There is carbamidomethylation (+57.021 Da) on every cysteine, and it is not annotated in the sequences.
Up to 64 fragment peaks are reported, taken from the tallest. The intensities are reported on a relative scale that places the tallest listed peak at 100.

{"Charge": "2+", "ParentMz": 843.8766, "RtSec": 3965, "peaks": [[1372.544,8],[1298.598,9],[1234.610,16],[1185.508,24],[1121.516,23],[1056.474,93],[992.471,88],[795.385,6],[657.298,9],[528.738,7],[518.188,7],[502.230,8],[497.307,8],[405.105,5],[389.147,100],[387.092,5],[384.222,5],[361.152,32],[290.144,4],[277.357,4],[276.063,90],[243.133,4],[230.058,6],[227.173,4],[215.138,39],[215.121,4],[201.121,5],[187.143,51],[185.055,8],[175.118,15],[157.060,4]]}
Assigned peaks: 175.12 is y1+, 1056.47 is y9+, 528.74 is y9++, 1185.51 is y10+, 1298.60 is y11+, 276.06 is b2+, 389.15 is b3+, 502.23 is b4+, 992.47 is y9-CH4SO+, 1121.52 is y10-CH4SO+, 361.15 is a3+, 215.14 is int. LE-CO, 227.17 is int. IL, 243.13 is int. LE
Candidate: CDILEPTTM[+15.9949]QGYSR (good)
Bonds covered: 5 of 13
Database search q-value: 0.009
Neutral mass: 1685.739 Da

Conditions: The protein sample was treated with trypsin for digestion. Recorded on Q Exactive.